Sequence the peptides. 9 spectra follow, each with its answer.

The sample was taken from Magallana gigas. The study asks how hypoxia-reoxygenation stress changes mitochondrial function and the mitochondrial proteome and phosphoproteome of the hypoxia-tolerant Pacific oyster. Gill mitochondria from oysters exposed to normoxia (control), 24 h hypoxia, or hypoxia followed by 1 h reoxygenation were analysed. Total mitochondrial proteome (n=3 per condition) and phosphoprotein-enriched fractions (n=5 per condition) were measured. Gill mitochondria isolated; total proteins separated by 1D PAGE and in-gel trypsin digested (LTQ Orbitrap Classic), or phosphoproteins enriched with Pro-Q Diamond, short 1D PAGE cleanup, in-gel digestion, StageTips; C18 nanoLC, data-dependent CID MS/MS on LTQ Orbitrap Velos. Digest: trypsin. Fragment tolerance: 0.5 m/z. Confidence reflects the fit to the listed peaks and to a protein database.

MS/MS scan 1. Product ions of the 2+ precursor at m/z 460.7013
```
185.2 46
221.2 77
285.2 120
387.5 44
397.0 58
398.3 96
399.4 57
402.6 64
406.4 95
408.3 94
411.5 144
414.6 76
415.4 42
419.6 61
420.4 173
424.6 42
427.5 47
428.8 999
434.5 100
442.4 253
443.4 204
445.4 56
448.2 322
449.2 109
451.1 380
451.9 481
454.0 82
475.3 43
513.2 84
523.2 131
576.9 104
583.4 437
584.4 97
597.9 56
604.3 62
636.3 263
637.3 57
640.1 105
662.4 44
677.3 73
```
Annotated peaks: {"408.3": "y3 +M(ox)NK", "523.2": "y4 +D", "636.3": "y5 +L", "285.2": "b2 +M(ox)H", "398.3": "b3 +L", "513.2": "b4 +D", "451.9": "prec-H2O 2+", "637.3": "y5 13C"}
Candidates, best first:
- M(ox)HLDM(ox)NK, 95%

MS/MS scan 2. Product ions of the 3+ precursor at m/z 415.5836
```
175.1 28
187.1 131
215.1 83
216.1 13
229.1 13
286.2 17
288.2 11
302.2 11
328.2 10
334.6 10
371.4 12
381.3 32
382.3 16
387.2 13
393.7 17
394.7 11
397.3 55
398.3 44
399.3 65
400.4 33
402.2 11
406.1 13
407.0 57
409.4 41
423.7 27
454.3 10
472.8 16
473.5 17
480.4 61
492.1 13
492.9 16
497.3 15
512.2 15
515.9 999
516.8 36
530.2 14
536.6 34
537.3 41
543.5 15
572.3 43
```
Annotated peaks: {"423.7": "y7 2+", "515.9": "y9 2+ +AL", "572.3": "y10 2+ +L", "215.1": "b2 +TL", "399.3": "b4 +AL", "381.3": "b4-H2O", "187.1": "a2"}
Candidates, best first:
- TLALIRPDAFK, 99%

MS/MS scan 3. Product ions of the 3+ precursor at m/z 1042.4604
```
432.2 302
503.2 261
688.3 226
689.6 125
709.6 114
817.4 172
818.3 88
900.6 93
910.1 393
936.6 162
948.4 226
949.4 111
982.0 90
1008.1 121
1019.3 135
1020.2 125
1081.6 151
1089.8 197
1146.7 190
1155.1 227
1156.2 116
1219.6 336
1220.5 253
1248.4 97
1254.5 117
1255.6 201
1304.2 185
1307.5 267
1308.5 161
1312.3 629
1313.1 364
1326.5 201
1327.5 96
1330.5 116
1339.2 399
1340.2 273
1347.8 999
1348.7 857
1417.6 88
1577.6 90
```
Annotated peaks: {"432.2": "y3 +PC(cam)R", "503.2": "y4 +A", "688.3": "y6 +GQ", "817.4": "y7 +E", "948.4": "y8 +M", "1019.3": "y9 +A", "1307.5": "y11 +C(cam)Q", "1577.6": "y14 +GNV", "936.6": "y16 2+ +YM", "1254.5": "b12", "1417.6": "b13 +Y", "709.6": "b13 2+", "910.1": "b17 2+", "1089.8": "b20 2+ +C(cam)QA", "1155.1": "b21 2+ +M", "1219.6": "b22 2+ +E", "1248.4": "b23 2+ +G", "1312.3": "b24 2+ +Q", "1347.8": "b25 2+ +A", "818.3": "y7 13C", "949.4": "y8 13C", "1308.5": "y11 13C"}
Candidates, best first:
- RAGIQGDDVNEVYMGNVC(cam)QAMEGQAPC(cam)R, 90%

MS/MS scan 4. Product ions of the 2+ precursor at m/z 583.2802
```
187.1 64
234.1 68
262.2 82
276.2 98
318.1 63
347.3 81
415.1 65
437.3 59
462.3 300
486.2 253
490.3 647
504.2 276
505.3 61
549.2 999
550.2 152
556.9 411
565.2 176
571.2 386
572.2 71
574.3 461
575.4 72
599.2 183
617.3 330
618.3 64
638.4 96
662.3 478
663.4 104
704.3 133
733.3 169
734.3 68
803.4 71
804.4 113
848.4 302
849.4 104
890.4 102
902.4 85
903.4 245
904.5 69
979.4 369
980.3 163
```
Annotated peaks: {"276.2": "y2 +TR", "347.3": "y3 +A", "462.3": "y4 +D", "549.2": "y5 +S", "662.3": "y6 +I", "733.3": "y7 +A", "848.4": "y8 +D", "979.4": "y9 +M", "490.3": "y9 2+", "187.1": "b2 +SV", "318.1": "b3 +M", "504.2": "b5 +DA", "617.3": "b6 +I", "704.3": "b7 +S", "890.4": "b9 +DA", "415.1": "b4-H2O", "486.2": "b5-H2O", "599.2": "b6-H2O", "574.3": "prec-H2O 2+", "505.3": "b5 13C", "550.2": "y5 13C", "618.3": "b6 13C", "663.4": "y6 13C", "734.3": "y7 13C", "849.4": "y8 13C", "980.3": "y9 13C"}
Candidates, best first:
- SVMDAISDATR, 99%

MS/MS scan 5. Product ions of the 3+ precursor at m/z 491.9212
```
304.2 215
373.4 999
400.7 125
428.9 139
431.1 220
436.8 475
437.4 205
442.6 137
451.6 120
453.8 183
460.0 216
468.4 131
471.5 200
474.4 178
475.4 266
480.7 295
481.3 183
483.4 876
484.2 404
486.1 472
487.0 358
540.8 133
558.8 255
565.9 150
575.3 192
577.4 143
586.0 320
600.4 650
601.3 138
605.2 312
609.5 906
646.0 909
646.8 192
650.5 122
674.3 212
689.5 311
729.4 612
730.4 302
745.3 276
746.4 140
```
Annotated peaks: {"304.2": "y2 +ER", "745.3": "y6", "373.4": "y6 2+", "600.4": "b5", "729.4": "b6 +E", "586.0": "b10 2+", "650.5": "b11 2+ or y11-H2O 2+", "486.1": "prec-H2O 3+", "601.3": "b5 13C", "730.4": "b6 13C", "746.4": "y6 13C"}
Candidates, best first:
- RLC(cam)GLEPSKEER, 90%

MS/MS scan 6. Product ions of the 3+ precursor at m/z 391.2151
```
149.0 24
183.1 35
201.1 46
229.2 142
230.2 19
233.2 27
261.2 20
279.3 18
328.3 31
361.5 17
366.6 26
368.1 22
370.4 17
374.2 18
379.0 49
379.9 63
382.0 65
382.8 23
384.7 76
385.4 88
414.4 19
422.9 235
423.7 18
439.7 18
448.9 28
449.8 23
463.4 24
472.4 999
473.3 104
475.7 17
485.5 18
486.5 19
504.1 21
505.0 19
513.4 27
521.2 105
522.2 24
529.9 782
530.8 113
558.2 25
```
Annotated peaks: {"558.2": "y6", "422.9": "y9 2+ +SAK", "472.4": "y10 2+ +V", "529.9": "y11 2+ +D", "229.2": "b2 +ID", "328.3": "b3 +V", "513.4": "b11 2+", "521.2": "y11-H2O 2+ or y11-NH3 2+"}
Candidates, best first:
- IDVSAKGDAPAK, 99%

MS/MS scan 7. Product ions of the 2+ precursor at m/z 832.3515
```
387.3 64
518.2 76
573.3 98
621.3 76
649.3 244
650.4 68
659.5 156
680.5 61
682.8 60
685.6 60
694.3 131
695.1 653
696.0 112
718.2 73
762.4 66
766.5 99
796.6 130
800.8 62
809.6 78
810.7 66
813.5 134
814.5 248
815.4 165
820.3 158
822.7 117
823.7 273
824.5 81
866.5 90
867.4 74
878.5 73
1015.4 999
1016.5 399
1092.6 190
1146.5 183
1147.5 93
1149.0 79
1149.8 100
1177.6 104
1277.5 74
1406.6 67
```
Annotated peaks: {"718.2": "y5", "1015.4": "y8 +PEA", "1146.5": "y9 +M", "1277.5": "y10 +M", "1406.6": "y11 +E", "387.3": "b3 +WAE", "518.2": "b4 +M", "649.3": "b5 +M", "695.1": "y11-H2O 2+", "621.3": "a5", "650.4": "b5 13C", "1016.5": "y8 13C", "1147.5": "y9 13C"}
Candidates, best first:
- WAEMMPEAYNMYK, 90%

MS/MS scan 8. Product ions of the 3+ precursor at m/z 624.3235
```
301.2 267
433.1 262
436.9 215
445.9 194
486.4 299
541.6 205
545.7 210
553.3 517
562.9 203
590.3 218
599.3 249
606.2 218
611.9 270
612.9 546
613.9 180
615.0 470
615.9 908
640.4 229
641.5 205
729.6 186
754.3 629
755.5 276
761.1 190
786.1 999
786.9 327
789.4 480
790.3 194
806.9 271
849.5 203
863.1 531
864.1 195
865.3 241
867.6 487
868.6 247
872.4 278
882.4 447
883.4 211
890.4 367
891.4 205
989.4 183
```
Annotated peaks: {"553.3": "y5", "640.4": "y6 +S", "754.3": "y7 +N", "882.4": "y8 +Q", "599.3": "y11 2+ +DTV", "729.6": "y13 2+ +FL", "786.1": "y14 2+ +L", "867.6": "y15 2+ +Y", "301.2": "b2 +HY", "789.4": "b6", "890.4": "b7 +T", "445.9": "b7 2+", "989.4": "b8 +V", "590.3": "y11-H2O 2+", "872.4": "b7-H2O", "486.4": "b8-H2O 2+", "755.5": "y7 13C", "790.3": "b6 13C", "883.4": "y8 13C", "891.4": "b7 13C"}
Candidates, best first:
- HYLFLDTVQNSGALHR, 99%

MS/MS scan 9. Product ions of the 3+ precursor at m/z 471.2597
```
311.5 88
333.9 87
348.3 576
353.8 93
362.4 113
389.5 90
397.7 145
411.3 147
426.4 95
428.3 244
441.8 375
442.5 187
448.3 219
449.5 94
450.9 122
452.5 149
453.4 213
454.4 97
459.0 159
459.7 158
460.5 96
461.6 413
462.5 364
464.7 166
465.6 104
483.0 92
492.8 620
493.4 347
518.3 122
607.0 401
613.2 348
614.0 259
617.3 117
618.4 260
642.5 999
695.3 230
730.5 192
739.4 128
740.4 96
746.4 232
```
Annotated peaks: {"448.3": "y4", "618.4": "y6 +GL", "746.4": "y8 +GA", "492.8": "y10 2+ +TH", "607.0": "y12 2+ +LD", "642.5": "y13 2+ +A", "428.3": "b4", "333.9": "b6 2+ +TH", "362.4": "b7 2+ +G", "397.7": "b8 2+ +A", "426.4": "b9 2+ +G", "483.0": "b10 2+ +L"}
Candidates, best first:
- KALDTHGAGLSSVR, 99%